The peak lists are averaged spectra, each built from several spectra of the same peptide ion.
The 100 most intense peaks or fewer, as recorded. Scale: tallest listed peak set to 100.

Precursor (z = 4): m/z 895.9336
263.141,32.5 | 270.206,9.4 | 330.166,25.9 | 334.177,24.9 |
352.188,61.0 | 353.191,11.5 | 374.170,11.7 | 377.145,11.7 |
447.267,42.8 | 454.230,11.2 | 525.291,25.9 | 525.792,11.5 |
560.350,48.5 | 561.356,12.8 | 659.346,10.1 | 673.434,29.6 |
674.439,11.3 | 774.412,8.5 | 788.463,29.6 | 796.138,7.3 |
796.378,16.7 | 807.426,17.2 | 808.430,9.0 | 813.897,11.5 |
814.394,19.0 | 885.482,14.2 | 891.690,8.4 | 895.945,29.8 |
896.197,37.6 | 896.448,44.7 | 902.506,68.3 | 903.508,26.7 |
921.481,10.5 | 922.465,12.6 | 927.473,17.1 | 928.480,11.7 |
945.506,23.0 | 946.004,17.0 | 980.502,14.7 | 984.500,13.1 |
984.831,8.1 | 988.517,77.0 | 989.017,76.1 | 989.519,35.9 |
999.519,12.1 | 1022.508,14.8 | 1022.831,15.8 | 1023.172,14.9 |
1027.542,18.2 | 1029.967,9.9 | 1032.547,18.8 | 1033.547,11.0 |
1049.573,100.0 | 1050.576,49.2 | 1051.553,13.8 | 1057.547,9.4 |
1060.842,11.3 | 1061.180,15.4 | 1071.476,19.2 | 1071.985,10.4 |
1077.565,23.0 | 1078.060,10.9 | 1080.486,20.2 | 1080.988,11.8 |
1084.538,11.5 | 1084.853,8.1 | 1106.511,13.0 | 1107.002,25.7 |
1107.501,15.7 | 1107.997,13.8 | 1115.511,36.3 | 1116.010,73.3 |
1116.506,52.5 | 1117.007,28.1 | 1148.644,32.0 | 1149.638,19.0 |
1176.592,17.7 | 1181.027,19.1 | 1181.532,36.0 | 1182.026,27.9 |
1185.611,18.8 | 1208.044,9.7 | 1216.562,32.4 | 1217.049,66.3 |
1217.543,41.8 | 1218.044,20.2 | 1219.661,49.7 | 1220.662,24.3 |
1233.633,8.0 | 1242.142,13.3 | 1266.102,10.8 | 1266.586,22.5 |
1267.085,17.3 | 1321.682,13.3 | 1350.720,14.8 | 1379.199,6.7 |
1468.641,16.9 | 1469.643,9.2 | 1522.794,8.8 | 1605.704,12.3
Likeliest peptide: SLEAN(+0.98)N(+0.98)GHDGTWIAHPGLADTAMAVFNDILGSRK
How sure: 0.99
Competing matches: -
Modifications: deamidation on N5 and deamidation on N6
Theoretical neutral mass: 3579.7052 Da
Cleavages seen: 17 of 33
From protein: Malate synthase A (aceB, P08997)
Position in protein: 354-387
Protein's organism: Escherichia coli
Ions assigned:
y4	447.267
y5	560.350
y6	673.434
y7	788.463
y8	902.506
y9	1049.573
y9++	525.291
y10	1148.644
y11	1219.661
y12	1350.720
y14	1522.794
y19++	988.517
y19+++	659.346
y23++	1242.142
y29+++	1022.508
y30+++	1060.842
y31+++	1084.538
b3	330.166
b14	1468.641
b15	1605.704
b20++	1029.967
b21++	1080.486
b22++	1116.010
b23++	1181.532
b24++	1217.049
b25++	1266.586
y8-NH3	885.482
y9-NH3	1032.547
y23-NH3++	1233.633
b21-H2O++	1071.476
b22-H2O++	1107.002
b24-H2O++	1208.044
precursor-NH3++++	891.690
precursor++++	895.945
FND internal	377.145
PGLAD internal	454.230
y9++ 13C	525.792
y5 13C	561.356
y6 13C	674.439
precursor++++ 13C	896.197
precursor++++ 13C2	896.448
y8 13C	903.508
y19++ 13C	989.017
y19++ 13C2	989.519
y29+++ 13C	1022.831
y29+++ 13C2	1023.172
y9-NH3 13C	1033.547
y9 13C	1050.576
y30+++ 13C	1061.180
b21-H2O++ 13C	1071.985
b21++ 13C	1080.988
b22-H2O++ 13C	1107.501
b22-H2O++ 13C2	1107.997
b22++ 13C	1116.506
b22++ 13C2	1117.007
y10 13C	1149.638
b23++ 13C	1182.026
b24++ 13C	1217.543
b24++ 13C2	1218.044
y11 13C	1220.662
b25++ 13C	1267.085
b14 13C	1469.643

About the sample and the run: Taxonomy: Escherichia coli. The experiment used HCD for fragmentation.